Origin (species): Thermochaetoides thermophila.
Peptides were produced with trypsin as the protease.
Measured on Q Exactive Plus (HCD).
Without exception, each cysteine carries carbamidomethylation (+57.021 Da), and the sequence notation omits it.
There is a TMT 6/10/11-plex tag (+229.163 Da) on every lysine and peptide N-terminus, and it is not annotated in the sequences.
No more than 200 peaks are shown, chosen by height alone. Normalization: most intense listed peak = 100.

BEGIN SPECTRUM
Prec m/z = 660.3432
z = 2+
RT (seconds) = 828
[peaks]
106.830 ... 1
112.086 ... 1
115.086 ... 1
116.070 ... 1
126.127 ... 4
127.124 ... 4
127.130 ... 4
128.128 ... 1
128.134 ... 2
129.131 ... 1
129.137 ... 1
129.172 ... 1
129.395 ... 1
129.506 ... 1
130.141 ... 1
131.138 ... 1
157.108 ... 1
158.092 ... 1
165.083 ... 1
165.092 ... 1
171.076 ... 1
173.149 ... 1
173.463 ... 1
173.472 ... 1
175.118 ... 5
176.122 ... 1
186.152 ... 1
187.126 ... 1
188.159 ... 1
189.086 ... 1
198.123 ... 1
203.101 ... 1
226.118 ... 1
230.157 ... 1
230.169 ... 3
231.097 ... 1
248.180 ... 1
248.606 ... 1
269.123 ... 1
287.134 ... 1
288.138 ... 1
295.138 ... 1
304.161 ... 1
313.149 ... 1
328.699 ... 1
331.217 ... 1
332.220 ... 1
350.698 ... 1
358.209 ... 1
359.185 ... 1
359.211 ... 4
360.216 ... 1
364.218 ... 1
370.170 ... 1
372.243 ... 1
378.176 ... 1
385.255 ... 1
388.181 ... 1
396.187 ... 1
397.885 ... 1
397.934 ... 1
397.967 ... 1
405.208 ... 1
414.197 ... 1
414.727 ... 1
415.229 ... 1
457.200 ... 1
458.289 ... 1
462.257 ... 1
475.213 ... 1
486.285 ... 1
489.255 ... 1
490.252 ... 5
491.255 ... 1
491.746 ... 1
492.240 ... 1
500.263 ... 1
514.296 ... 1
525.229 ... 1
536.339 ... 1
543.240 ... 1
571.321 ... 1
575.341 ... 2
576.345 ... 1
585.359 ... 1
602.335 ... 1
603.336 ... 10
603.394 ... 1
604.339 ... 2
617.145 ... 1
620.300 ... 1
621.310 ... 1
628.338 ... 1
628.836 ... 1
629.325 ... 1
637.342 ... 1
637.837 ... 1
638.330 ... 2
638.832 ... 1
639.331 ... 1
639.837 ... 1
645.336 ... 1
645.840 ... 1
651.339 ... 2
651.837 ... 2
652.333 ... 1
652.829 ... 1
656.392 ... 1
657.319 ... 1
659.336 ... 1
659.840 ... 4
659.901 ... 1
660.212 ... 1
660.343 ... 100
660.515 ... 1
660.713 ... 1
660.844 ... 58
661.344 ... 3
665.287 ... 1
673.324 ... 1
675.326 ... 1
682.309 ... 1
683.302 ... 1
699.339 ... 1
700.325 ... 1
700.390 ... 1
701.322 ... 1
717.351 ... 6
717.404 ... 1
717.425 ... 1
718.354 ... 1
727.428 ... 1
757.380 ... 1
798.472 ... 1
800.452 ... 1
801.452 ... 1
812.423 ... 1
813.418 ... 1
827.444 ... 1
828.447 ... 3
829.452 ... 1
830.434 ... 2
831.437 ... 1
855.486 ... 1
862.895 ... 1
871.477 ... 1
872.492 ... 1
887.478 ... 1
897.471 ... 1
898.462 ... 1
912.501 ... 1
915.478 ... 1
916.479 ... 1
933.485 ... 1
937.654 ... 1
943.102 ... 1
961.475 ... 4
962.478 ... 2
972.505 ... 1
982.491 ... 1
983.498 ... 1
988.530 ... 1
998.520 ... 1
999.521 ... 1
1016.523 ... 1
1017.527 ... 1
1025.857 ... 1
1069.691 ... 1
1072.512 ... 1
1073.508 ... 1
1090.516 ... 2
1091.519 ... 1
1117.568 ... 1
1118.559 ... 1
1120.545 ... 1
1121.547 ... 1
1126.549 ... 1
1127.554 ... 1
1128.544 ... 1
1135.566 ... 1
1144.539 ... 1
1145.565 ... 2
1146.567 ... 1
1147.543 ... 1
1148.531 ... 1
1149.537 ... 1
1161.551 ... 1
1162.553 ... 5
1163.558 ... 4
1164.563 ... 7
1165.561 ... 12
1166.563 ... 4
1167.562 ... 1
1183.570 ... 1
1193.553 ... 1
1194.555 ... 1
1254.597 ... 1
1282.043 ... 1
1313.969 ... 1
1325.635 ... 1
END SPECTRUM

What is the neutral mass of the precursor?
Taking the proton mass 1.00728 off the m/z and then multiplying by 2 gives 1318.672 Da.

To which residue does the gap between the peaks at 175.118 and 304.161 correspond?
Spacing 129.043 -> glutamate (E), residue mass 129.043.

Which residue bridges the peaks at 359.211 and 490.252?
For a gap of 131.041, the match is methionine (M), with residue mass 131.040.

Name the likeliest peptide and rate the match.
- EMLPQSTER 0.99

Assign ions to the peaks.
112.086 [R-NH3 immonium]; 126.127 [reporter]; 127.124 [reporter]; 127.130 [reporter]; 128.128 [reporter]; 128.134 [reporter]; 129.131 [reporter]; 129.137 [reporter]; 130.141 [reporter]; 131.138 [reporter]; 157.108 [y1-H2O]; 158.092 [y1-NH3]; 171.076 [internal ST-H2O]; 175.118 [y1]; 176.122 [y1 M+1]; 189.086 [internal ST]; 198.123 [internal PQ-CO]; 203.101 [internal TE-CO]; 226.118 [internal PQ]; 230.169 [intact tag]; 231.097 [internal TE]; 287.134 [y2-NH3]; 288.138 [y2-NH3 M+1]; 295.138 [internal PQS-H2O]; 304.161 [y2]; 313.149 [internal PQS]; 331.217 [a1]; 332.220 [a1 M+1]; 359.211 [b1]; 360.216 [b1 M+1]; 388.181 [y3-NH3]; 405.208 [y3]; 414.197 [internal PQST]; 462.257 [a2]; 475.213 [y4-NH3]; 490.252 [b2]; 491.255 [b2 M+1]; 492.240 [y4]; 543.240 [internal PQSTE]; 575.341 [a3]; 576.345 [a3 M+1]; 603.336 [b3]; 604.339 [b3 M+1]; 620.300 [y5]; 651.339 [p-H2O²⁺]; 651.837 [p-H2O²⁺ M+1]; 652.333 [p-H2O²⁺ M+2]; 660.343 [p²⁺]; 660.844 [p²⁺ M+1]; 661.344 [p²⁺ M+2]; 699.339 [y6-H2O]; 700.325 [y6-NH3]; 700.390 [b4]; 717.351 [y6]; 718.354 [y6 M+1]; 800.452 [a5]; 801.452 [a5 M+1]; 812.423 [y7-H2O]; 828.447 [b5]; 829.452 [b5 M+1]; 830.434 [y7]; 831.437 [y7 M+1]; 887.478 [a6]; 897.471 [b6-H2O]; 915.478 [b6]; 916.479 [b6 M+1]; 961.475 [y8]; 962.478 [y8 M+1]; 988.530 [a7]; 998.520 [b7-H2O]; 999.521 [b7-H2O M+1]; 1016.523 [b7]; 1017.527 [b7 M+1]; 1117.568 [a8]; 1127.554 [b8-H2O]; 1128.544 [b8-NH3]; 1145.565 [b8]; 1146.567 [b8 M+1]

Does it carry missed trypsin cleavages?
None.